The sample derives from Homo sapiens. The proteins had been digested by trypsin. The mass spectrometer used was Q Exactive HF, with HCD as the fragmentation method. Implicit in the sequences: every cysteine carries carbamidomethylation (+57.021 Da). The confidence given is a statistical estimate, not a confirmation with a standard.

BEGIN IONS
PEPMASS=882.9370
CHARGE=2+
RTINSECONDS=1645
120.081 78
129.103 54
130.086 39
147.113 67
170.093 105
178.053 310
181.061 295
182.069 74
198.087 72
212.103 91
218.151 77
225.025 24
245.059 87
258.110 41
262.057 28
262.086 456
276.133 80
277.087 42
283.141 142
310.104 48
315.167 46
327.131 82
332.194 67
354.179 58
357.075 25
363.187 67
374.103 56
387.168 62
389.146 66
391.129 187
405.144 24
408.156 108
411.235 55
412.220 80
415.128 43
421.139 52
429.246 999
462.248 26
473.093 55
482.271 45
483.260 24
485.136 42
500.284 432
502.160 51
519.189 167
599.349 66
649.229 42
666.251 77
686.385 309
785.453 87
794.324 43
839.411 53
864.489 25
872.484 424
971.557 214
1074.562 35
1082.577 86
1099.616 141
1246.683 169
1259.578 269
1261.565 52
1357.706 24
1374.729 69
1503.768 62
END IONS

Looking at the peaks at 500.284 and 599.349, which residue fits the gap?
Observed difference: 99.065. Matching residue: valine (V). Residue mass: 99.068.

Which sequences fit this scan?
NM(ox)EQFQVSVSVAPNAK, probability 99%

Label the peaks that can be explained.
- y1, 147.113
- y2, 218.151
- y3, 332.194
- y4, 429.246
- y5, 500.284
- y6, 599.349
- y7, 686.385
- y8, 785.453
- y9, 872.484
- y10, 971.557
- y11, 1099.616
- y12, 1246.683
- y13, 1374.729
- y14, 1503.768
- b2, 262.086
- b3, 391.129
- b4, 519.189
- b5, 666.251
- b6, 794.324
- y1-18, 129.103
- y1-17, 130.086
- y3-17, 315.167
- y4-18, 411.235
- y4-17, 412.220
- y5-17, 483.260
- y11-17, 1082.577
- y13-17, 1357.706
- b2-64, 198.087
- b2-17, 245.059
- b3-64, 327.131
- b3-17, 374.103
- b4-17, 502.160
- b5-17, 649.229
- int. PN, 212.103
- int. EQ, 258.110
- int. QF, 276.133
- int. M(ox)E, 277.087
- int. APN, 283.141
- int. APNA, 354.179
- int. M(ox)EQ, 405.144
- imm. F, 120.081

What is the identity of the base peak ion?
m/z 429.246 is due to y4, that is, the last 4 residues (PNAK), charge 1+.